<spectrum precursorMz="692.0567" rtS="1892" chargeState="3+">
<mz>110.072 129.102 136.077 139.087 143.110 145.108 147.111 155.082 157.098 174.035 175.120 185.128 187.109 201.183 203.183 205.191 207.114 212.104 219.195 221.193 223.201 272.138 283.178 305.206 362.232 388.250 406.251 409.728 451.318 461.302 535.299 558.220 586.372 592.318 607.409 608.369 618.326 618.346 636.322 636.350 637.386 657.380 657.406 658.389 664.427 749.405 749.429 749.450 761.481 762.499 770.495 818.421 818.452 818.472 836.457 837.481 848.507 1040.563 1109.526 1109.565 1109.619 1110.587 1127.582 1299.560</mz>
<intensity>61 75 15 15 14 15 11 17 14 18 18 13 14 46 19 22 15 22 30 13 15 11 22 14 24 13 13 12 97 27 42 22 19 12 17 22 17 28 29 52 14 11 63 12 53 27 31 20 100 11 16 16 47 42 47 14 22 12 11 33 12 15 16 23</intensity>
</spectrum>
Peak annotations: int PGG (212.104); y1 (451.318); b2 (535.299); y3 (607.409); b3-H2O (618.346); b3 (636.350); y4 (664.427); b4 (749.429); y5 (761.481); b5-H2O (818.452); b5 (836.457); y6 (848.507); b7 (1040.563); b8-H2O (1109.565); b8 (1127.582)
Putative peptide: [iTRAQ8plex]-TETISFGSVSPGGVK[iTRAQ8plex]
Chance of being right: 99%
PTMs: an iTRAQ 8-plex tag on the N-terminus and an iTRAQ 8-plex tag on K15 | Molecular formula: C78[13C]14H152N22[15N]2O29 | Explained intensity: 38% | Protein: FERM domain-containing protein (EPB41L3, A0ABI7W948) | Protein positions: 1300-1314

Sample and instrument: Sample species: Felis catus. Experimental condition: time: 7 days post-infection. Digestion protease: trypsin. Spectrometer: TripleTOF 5600.